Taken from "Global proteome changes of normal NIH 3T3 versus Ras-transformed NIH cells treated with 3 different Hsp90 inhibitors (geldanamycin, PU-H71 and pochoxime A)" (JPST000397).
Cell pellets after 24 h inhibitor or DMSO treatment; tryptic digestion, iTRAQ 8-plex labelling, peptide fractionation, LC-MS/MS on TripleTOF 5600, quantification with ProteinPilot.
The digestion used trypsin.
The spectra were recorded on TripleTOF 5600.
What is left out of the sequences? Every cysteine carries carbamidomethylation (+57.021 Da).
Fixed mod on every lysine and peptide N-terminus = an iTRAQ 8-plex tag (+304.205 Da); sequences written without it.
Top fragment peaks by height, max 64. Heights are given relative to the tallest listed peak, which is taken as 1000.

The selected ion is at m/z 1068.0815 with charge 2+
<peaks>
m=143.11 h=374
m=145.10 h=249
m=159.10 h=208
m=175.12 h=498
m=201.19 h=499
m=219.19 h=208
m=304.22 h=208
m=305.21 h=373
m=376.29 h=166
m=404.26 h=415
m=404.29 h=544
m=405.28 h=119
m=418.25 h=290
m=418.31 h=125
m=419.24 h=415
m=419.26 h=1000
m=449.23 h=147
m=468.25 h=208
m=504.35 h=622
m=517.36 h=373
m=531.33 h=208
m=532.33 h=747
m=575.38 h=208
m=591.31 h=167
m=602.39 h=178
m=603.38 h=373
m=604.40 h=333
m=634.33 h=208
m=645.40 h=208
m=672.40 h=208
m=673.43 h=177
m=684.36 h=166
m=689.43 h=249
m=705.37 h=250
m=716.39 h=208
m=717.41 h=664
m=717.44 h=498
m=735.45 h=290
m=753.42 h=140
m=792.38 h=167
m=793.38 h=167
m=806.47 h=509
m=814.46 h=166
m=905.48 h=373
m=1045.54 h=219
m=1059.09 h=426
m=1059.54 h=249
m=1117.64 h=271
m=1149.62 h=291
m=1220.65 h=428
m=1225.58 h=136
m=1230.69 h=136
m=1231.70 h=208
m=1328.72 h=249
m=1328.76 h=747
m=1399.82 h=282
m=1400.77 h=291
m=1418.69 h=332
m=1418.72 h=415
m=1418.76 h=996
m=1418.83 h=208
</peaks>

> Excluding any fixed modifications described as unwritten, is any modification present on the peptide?
None to report.

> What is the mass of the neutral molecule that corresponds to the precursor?
Applying (m/z − 1.00728) × 2 yields 2134.148 Da.

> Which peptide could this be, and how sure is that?
NIANPTAMLLSATNMLR [near certain]

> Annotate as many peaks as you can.
whole tag (305.21), y3 (419.24), b1 (419.26), a2 (504.35), b2 (532.33), a3 (575.38), b3 (603.38), y5 (634.33), y6 (705.37), b4 (717.41), b5 (814.46), y8 (905.48), precursor-H2O^2 (1059.09), y10 (1149.62), y11 (1220.65), b9 (1230.69), y13 (1418.76)

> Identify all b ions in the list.
b1, b2, b3, b4, b5 and b9.

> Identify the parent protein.
Isocitrate dehydrogenase [NAD] subunit, mitochondrial (Idh3b, Q91VA7), residues 317 to 333.

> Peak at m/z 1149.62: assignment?
m/z 1149.62 is assigned as y10, that is, the last 10 residues (MLLSATNMLR), charge 1+.